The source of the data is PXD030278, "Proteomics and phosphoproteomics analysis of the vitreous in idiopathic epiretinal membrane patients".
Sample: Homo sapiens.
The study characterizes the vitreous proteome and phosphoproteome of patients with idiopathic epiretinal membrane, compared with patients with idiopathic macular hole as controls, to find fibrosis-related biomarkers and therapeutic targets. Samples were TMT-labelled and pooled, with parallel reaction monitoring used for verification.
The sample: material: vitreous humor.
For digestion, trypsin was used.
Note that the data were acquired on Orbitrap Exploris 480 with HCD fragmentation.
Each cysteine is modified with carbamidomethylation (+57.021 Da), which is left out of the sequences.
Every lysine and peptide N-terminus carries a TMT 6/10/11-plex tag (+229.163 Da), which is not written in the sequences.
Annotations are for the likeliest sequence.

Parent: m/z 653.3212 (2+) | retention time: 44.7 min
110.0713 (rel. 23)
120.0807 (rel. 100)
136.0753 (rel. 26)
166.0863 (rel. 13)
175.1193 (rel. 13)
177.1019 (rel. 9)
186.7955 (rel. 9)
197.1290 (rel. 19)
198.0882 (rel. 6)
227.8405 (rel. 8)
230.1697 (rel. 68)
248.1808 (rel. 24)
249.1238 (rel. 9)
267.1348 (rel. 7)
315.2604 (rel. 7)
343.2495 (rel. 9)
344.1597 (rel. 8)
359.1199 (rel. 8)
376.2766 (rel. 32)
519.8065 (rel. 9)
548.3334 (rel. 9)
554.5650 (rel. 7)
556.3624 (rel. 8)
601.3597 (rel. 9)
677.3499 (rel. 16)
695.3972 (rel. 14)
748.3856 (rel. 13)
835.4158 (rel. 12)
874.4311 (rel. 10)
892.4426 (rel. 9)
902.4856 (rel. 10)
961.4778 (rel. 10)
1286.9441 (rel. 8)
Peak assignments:
166.0863 → y1
267.1348 → y2
343.2495 → b1
677.3499 → b4
748.3856 → b5
835.4158 → b6
892.4426 → b7
249.1238 → y2-H2O
874.4311 → b7-H2O
315.2604 → a1
120.0807 → Imm-F
230.1697 → whole tag
Peptide: LSCSASGFTF (prob. 0.99)
Molecular formula: C55[13C]4H89N12[15N]O18S
Calculated monoisotopic mass: 1304.6274 Da
Bond coverage: 7 of 9
Protein match: Immunoglobulin heavy variable 3-64D (IGHV3-64D, A0A0J9YX35)
Residues: 39-48
Species: Homo sapiens
Precursor neutral mass: 1304.628 Da
Cleavage: one end was not made by the enzyme
Residues whose order the peaks leave open: S2-S4